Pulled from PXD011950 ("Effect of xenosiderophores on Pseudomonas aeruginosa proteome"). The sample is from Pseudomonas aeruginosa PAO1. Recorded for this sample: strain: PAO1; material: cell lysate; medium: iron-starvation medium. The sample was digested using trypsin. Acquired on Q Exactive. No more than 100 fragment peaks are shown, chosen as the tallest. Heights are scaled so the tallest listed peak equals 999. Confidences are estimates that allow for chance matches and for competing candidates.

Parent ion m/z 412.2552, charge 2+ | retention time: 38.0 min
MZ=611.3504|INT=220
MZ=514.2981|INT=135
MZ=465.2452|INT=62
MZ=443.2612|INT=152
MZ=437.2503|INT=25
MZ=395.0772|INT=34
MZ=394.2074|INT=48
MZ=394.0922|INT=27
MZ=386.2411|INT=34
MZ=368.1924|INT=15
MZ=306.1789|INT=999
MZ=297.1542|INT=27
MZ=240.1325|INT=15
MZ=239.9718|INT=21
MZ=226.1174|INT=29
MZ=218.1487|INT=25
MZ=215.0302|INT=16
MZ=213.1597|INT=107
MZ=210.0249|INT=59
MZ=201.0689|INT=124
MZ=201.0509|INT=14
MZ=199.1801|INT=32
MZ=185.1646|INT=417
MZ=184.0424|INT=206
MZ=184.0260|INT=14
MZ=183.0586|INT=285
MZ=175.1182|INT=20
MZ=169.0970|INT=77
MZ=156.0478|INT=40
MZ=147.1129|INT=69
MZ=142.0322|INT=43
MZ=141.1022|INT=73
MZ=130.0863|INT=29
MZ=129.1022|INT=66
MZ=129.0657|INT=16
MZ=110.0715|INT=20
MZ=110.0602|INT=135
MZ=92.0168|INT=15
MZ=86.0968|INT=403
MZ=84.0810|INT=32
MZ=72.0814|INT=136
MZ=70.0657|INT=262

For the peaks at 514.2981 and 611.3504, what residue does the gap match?
The distance between the peaks is 97.0523, which fits the residue mass of proline (P), 97.0528.

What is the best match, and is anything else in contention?
LVPAGPAAK - 0.99

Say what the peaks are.
147.1129 -> y1 | 218.1487 -> y2 | 386.2411 -> y4 | 443.2612 -> y5 | 514.2981 -> y6 | 611.3504 -> y7 | 306.1789 -> y7++ | 213.1597 -> b2 | 129.1022 -> y1-H2O | 130.0863 -> y1-NH3 | 185.1646 -> a2 | 129.0657 -> internal AG | 141.1022 -> internal PA-CO | 169.0970 -> internal PA | 226.1174 -> internal PAG | 240.1325 -> internal PAA | 297.1542 -> internal AGPA | 394.2074 -> internal PAGPA | 465.2452 -> internal PAGPAA | 70.0657 -> imm(P) | 72.0814 -> imm(V) | 84.0810 -> imm(K-NH3) | 86.0968 -> imm(L/I)

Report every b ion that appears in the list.
b2.

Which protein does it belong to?
Periplasmic tail-specific protease (prc, Q9HYY3), residues 271 to 279.

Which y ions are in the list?
y1, y2, y4, y5, y6 and y7.